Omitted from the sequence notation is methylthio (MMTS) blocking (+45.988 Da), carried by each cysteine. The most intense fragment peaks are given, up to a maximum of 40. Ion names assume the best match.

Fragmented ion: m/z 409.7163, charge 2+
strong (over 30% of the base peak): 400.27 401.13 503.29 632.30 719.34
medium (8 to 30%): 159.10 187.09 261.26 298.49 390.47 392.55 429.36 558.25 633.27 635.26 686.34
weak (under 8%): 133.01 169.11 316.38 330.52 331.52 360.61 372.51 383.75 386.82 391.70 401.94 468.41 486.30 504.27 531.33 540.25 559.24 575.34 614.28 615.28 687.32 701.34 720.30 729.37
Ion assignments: 133.01 = y1, 261.26 = y2, 503.29 = y4, 632.30 = y5, 719.34 = y6, 187.09 = b2, 429.36 = b4, 558.25 = b5, 686.34 = b6, 486.30 = y4-NH3, 614.28 = y5-H2O, 701.34 = y6-H2O, 169.11 = b2-H2O, 540.25 = b5-H2O, 159.10 = a2, 401.13 = p-H2O 2+, 504.27 = y4 M+1, 559.24 = b5 M+1, 633.27 = y5 M+1, 687.32 = b6 M+1, 720.30 = y6 M+1
Candidate: VSELEKN - 99%
Modified residues: none
Molecular formula: C34H59N9O14
Precursor error: -0.1 ppm
Bond coverage: 6 of 6
Neutral mass: 817.418 Da

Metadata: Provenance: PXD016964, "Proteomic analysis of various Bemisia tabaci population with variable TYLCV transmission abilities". The biological source of the sample is Bemisia tabaci. Cleavage enzyme: trypsin. The mass spectrometer used for acquisition was LTQ Orbitrap Velos. Expect fragment mass errors of up to 0.5 m/z.